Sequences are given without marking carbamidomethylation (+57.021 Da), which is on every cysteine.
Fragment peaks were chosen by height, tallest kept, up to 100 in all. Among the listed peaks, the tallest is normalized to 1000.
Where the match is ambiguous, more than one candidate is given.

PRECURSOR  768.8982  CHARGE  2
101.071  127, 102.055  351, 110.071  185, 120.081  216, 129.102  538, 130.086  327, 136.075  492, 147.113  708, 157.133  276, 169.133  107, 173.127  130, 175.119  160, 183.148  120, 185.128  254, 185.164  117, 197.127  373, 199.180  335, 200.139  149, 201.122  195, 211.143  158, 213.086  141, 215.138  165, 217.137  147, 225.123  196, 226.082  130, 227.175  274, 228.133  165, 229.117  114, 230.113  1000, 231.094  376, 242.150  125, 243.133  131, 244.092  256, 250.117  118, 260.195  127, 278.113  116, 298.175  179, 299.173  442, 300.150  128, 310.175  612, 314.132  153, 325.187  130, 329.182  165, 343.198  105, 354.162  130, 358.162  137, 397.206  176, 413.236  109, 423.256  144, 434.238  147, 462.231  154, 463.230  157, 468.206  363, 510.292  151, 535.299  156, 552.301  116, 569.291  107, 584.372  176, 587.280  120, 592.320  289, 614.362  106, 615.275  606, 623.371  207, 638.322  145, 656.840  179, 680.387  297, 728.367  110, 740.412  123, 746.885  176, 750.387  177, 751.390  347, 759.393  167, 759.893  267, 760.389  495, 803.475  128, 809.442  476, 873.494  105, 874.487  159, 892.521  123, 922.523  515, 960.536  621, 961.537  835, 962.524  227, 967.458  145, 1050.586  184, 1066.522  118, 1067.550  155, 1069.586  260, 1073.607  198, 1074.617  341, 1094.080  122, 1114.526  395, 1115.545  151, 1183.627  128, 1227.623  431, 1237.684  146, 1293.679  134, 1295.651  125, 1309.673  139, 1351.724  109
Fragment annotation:
mz,ion
147.11,y1
310.18,y2
423.26,y3
552.30,y4
680.39,y5
809.44,y6
922.52,y7
1069.59,y8
535.30,y8++
1183.63,y9
592.32,y9++
656.84,y10++
225.12,b2
354.16,b3
468.21,b4
615.28,b5
728.37,b6
1114.53,b9
1227.62,b10
129.10,y1-H2O
130.09,y1-NH3
1295.65,y10-NH3
197.13,a2
587.28,a5
759.89,p-H2O++
760.39,p-NH3++
101.07,Imm-Q
102.06,Imm-E
120.08,Imm-F
136.08,Imm-Y
Plausible peptides: {"[Gln->pyro-Glu]-QIENFLEKEIYK": "firm"}
Molecular formula: C72H109N15O22 | Calculated monoisotopic mass: 1535.7872 Da | Precursor error: -3.5 ppm | Matched intensity: 41% | Cleavages seen: 10 of 11 | Stretches of unproven order: Q1-I2

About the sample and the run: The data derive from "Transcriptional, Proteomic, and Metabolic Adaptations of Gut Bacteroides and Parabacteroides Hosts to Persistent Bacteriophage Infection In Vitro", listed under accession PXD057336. The peptides come from proteins digested with trypsin. Precursors were fragmented using HCD; instrument: Orbitrap Exploris 480.